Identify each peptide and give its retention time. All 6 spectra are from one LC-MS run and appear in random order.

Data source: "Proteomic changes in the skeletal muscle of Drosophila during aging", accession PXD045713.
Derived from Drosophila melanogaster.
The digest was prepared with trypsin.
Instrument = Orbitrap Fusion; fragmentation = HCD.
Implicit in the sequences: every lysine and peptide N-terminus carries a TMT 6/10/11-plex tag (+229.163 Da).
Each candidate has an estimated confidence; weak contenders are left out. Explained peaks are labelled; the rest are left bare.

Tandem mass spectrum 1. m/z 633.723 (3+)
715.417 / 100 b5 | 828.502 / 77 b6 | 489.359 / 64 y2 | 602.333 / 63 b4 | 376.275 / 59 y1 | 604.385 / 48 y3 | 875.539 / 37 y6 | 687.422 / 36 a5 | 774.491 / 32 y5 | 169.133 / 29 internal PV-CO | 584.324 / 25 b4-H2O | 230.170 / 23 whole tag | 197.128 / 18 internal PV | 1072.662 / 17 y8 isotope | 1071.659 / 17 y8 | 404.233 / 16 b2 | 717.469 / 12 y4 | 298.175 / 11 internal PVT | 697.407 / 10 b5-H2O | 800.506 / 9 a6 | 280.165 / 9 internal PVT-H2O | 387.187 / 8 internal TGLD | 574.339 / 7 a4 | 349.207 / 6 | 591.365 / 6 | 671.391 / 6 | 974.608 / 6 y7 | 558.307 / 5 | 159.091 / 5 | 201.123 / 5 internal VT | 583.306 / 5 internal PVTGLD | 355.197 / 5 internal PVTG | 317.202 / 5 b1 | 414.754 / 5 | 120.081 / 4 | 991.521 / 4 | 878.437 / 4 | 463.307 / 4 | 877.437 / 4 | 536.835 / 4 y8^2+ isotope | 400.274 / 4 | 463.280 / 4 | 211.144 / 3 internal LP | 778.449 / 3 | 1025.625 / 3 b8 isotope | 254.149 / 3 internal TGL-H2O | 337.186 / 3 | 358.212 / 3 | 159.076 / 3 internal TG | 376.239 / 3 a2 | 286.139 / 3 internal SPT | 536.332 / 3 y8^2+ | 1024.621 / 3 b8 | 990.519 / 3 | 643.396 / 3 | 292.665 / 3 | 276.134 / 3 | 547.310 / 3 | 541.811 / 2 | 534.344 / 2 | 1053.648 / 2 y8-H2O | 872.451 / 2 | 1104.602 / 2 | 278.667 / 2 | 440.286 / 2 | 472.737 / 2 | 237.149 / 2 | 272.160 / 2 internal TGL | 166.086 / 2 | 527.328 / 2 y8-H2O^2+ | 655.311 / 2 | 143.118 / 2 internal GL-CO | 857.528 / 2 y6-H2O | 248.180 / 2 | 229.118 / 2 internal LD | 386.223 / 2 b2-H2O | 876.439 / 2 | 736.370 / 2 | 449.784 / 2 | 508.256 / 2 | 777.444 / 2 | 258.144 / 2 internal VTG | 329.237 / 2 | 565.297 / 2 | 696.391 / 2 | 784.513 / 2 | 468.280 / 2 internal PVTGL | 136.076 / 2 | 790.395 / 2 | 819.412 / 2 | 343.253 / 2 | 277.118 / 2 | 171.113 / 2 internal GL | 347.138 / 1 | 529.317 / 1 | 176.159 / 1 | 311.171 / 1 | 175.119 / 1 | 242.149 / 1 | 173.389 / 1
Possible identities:
1. SSPTILPVTGLDIK: 0.99
Eluted at 113.0 min

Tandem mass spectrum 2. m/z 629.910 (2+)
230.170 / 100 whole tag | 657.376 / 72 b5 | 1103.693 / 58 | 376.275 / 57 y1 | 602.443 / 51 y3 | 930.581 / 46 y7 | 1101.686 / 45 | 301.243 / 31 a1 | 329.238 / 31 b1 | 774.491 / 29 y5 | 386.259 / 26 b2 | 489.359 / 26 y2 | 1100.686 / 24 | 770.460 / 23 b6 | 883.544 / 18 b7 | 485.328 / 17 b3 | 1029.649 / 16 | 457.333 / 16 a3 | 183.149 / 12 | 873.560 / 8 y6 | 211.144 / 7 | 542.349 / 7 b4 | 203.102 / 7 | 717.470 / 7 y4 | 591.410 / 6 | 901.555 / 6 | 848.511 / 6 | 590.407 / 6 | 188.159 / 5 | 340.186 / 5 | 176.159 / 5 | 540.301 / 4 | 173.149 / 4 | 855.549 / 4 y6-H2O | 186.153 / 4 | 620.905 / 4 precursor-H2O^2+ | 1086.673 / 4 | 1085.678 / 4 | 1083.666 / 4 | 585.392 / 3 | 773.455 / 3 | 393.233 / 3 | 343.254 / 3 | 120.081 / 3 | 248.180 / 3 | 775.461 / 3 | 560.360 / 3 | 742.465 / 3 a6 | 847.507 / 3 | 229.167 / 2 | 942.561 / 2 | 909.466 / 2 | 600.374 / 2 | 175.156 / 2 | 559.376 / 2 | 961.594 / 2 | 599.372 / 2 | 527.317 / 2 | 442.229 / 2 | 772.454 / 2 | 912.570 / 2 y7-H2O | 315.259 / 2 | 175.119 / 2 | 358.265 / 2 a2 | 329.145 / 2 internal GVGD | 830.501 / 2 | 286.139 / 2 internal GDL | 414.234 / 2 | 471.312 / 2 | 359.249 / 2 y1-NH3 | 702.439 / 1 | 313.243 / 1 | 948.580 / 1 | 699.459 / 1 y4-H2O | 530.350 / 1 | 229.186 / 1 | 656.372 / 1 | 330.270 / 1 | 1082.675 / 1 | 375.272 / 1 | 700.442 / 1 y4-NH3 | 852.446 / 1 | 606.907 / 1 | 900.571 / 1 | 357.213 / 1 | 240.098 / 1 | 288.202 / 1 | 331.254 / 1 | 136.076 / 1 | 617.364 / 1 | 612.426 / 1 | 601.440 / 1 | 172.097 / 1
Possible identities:
1. VGVGDLLK: 0.99
Eluted at 80.0 min

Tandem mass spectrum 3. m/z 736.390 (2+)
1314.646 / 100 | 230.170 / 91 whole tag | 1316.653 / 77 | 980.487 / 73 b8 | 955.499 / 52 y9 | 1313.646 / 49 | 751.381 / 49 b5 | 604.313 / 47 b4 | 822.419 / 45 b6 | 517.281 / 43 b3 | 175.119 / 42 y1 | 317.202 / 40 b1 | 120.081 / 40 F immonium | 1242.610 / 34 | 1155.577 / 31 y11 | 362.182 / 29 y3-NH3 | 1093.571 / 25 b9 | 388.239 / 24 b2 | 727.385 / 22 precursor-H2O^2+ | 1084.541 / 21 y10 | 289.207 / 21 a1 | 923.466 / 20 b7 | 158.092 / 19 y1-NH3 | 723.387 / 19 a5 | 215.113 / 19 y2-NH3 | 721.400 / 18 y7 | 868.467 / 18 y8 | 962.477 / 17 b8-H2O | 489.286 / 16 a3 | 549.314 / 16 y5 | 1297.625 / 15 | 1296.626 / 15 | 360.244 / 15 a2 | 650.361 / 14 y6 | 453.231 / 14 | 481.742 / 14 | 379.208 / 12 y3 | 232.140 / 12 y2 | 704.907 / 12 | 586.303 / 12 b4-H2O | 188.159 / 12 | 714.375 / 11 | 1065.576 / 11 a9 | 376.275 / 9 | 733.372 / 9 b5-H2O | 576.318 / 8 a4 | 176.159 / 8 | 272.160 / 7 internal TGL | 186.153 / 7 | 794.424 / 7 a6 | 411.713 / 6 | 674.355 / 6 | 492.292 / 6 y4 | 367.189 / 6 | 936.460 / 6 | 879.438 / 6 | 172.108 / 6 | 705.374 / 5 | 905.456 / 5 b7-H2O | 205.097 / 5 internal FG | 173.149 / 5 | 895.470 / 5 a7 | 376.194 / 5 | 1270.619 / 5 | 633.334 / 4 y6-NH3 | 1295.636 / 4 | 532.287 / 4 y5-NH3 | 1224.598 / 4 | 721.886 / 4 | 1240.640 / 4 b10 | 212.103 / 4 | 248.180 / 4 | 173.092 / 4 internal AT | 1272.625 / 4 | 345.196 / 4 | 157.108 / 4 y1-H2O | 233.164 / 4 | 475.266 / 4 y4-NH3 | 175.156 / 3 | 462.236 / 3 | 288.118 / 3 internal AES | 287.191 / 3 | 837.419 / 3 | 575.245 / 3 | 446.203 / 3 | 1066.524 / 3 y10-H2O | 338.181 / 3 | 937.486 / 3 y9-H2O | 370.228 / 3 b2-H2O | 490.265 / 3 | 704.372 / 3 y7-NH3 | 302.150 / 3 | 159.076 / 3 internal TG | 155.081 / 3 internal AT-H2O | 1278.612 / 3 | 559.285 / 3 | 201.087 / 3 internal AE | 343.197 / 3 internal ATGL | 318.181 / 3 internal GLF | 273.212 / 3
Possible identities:
1. SAESFATGLFGR: 0.99
Eluted at 79.7 min

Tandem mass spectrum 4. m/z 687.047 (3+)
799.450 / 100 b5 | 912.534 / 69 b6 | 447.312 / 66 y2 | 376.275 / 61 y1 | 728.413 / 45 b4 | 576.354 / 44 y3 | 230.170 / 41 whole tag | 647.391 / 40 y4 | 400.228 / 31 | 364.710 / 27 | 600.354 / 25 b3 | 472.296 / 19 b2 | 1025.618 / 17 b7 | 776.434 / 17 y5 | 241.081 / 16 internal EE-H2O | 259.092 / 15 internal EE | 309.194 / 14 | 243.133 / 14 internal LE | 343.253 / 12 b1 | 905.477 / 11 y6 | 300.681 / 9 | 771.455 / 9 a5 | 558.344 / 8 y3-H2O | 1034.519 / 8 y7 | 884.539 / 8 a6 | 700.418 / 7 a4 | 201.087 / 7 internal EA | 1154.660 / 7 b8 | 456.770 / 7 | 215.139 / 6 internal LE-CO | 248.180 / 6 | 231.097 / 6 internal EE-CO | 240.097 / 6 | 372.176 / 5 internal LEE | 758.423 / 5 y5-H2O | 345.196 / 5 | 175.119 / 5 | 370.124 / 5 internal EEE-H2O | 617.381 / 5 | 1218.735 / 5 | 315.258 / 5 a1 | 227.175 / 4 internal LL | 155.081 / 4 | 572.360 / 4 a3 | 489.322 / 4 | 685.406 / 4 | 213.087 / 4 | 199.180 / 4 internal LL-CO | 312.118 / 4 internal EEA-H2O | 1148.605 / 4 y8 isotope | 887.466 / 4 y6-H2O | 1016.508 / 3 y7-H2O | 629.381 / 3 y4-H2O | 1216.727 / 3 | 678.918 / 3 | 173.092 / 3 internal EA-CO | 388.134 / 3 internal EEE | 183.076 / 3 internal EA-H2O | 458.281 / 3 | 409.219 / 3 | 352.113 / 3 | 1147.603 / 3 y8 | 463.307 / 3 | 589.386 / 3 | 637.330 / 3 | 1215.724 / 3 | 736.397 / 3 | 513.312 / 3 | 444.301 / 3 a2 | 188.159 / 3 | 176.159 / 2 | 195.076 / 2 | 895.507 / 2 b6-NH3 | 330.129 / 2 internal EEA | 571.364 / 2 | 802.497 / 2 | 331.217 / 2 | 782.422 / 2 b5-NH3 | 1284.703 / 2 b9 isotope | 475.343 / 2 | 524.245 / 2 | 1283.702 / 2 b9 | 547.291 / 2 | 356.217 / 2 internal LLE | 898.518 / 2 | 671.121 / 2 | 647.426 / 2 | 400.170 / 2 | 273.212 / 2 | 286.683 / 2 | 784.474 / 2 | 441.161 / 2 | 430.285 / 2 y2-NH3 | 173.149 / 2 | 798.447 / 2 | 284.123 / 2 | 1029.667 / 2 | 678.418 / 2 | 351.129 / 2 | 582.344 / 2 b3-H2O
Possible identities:
1. LEQQALLEEEAEAK: 0.99
Eluted at 75.7 min

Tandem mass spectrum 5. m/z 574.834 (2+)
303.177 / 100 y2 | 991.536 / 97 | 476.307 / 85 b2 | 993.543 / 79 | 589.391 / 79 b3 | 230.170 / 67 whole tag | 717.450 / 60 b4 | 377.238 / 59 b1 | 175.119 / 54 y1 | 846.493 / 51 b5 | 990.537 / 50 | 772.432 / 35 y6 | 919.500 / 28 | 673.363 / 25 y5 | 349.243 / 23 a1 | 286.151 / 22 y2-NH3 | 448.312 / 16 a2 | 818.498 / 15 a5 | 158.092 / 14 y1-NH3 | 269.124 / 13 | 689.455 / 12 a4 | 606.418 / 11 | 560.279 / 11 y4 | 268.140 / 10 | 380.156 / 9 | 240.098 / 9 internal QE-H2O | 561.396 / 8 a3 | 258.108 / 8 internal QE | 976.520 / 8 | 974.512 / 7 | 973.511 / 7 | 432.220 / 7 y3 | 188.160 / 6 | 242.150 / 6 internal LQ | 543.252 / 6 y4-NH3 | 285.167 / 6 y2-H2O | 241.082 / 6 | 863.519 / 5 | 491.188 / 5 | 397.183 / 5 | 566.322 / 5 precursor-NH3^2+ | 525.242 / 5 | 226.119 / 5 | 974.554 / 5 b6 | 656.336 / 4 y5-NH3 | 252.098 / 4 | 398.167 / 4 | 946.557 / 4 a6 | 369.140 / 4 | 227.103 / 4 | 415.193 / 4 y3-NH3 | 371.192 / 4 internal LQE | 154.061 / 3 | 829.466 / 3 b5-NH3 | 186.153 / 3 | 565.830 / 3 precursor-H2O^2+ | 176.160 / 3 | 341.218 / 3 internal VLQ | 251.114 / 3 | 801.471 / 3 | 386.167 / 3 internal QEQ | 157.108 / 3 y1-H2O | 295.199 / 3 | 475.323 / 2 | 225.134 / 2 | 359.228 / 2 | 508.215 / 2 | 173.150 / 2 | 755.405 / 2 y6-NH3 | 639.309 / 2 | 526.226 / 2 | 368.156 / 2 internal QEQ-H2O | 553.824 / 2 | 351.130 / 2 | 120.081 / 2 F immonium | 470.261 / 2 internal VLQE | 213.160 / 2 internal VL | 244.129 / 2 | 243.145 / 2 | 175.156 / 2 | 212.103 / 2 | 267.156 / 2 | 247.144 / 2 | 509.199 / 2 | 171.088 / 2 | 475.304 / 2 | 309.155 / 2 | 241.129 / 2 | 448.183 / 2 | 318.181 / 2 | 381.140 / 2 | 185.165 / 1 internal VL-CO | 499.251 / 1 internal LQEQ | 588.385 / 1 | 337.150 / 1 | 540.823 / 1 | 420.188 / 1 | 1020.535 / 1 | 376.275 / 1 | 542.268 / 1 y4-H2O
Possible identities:
1. FVLQEQR: 0.99
Eluted at 49.9 min

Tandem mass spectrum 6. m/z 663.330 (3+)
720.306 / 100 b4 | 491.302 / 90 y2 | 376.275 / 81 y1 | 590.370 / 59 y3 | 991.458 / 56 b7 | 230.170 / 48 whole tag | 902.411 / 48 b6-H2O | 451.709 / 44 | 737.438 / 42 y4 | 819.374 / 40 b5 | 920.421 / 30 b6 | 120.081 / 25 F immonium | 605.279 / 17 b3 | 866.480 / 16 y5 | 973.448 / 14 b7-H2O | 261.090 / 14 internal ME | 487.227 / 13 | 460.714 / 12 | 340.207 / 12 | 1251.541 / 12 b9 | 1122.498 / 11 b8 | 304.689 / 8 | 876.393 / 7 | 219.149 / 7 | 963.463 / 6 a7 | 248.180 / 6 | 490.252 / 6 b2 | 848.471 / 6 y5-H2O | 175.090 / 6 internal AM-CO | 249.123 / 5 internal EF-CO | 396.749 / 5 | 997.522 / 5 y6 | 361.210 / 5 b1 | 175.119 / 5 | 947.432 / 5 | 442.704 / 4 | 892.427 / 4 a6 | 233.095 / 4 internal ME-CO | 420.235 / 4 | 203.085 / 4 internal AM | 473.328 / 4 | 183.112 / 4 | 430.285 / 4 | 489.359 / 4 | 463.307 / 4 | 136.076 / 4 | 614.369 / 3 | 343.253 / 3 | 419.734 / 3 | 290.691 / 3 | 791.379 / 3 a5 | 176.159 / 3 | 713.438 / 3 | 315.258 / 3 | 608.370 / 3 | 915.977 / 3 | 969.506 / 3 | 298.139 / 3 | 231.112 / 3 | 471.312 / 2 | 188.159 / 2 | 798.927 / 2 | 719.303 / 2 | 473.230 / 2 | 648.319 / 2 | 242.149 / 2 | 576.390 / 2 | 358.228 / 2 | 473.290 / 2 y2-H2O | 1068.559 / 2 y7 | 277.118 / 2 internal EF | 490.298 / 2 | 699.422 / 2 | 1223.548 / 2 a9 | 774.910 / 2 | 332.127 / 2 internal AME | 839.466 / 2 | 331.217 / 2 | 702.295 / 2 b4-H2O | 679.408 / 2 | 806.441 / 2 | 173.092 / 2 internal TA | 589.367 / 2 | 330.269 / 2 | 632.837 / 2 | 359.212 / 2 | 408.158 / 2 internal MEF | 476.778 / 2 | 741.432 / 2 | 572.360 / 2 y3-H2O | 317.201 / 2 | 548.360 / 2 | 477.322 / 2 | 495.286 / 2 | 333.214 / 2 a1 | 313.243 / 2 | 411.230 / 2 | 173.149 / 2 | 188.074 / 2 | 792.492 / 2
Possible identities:
1. MEDDVTAMEFVDK: 0.99
Eluted at 93.3 min